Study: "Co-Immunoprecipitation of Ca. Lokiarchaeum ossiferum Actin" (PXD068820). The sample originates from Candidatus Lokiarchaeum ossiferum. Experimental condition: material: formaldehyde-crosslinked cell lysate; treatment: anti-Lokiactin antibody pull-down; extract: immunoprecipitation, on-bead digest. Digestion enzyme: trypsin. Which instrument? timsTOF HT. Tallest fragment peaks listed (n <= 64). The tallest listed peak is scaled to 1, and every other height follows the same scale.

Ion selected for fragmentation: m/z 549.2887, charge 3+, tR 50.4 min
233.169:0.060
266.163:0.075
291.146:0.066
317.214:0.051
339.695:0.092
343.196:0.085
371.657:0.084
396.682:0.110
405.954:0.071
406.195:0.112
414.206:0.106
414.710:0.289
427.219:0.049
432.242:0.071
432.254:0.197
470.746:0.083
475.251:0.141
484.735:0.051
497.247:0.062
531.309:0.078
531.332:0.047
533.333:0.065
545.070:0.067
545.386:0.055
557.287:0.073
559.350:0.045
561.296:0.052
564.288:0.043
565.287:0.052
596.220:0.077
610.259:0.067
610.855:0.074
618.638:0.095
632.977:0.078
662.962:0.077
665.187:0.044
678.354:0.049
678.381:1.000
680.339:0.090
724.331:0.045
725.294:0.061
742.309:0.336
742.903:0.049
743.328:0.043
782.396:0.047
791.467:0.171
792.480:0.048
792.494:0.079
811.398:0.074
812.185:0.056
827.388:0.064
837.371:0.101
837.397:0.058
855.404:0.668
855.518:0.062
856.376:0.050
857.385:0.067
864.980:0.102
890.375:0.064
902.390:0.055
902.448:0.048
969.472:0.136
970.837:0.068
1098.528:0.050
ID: YQHPTDILFVDIGK (90%)
Modifications: none
Theoretical neutral mass: 1644.8512 Da
Precursor error: -4.2 ppm
Bond coverage: 6 of 13
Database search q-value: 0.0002
Taxon: Candidatus Lokiarchaeum
Peak identities:
317.214  y3
432.242  y4
531.309  y5
266.163  y5²⁺
678.381  y6
339.695  y6²⁺
791.467  y7
742.309  b6
371.657  b6²⁺
855.404  b7
610.259  b5-NH3
725.294  b6-NH3
837.397  b7-H2O
1098.528  b9-NH3
427.219  internal-PTDI
475.251  internal-LFVD